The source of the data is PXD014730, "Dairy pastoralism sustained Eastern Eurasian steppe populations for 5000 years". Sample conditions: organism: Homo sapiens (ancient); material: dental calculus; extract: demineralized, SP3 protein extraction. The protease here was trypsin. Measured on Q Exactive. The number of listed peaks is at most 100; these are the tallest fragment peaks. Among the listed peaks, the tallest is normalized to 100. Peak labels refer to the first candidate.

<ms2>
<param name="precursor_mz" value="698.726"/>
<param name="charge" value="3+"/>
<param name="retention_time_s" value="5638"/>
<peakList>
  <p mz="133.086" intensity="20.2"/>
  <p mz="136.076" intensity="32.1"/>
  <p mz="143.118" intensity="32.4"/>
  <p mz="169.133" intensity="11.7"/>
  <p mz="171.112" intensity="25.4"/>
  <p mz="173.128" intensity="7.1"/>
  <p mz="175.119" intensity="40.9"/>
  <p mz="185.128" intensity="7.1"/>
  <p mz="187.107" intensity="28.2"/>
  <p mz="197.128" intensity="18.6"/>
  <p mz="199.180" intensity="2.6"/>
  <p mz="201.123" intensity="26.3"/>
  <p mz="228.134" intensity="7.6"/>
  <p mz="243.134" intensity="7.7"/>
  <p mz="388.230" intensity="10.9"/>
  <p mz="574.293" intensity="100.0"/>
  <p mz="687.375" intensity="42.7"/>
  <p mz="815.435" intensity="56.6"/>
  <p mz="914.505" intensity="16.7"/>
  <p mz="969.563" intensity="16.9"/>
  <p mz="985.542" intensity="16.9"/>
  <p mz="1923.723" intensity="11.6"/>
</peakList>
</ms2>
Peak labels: 143.118 [a2], 171.112 [b2], 175.119 [y1], 185.128 [LA internal], 228.134 [VQ internal], 388.230 [y4], 574.293 [y6], 687.375 [y7], 815.435 [y8], 914.505 [y9], 985.542 [y10]
Interpretation: GLANDLLTPTLAVQLGEAAAR
P(correct): 90%
Close rivals: none
Chemical formula: C91H156N26O30
Calculated monoisotopic mass: 2093.1481 Da
Intensity explained: 66%
Bonds covered: 8 of 20
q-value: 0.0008
Neutral mass: 2093.156 Da
Stretches of unproven order: G1-L2, A3-L11, G16-E17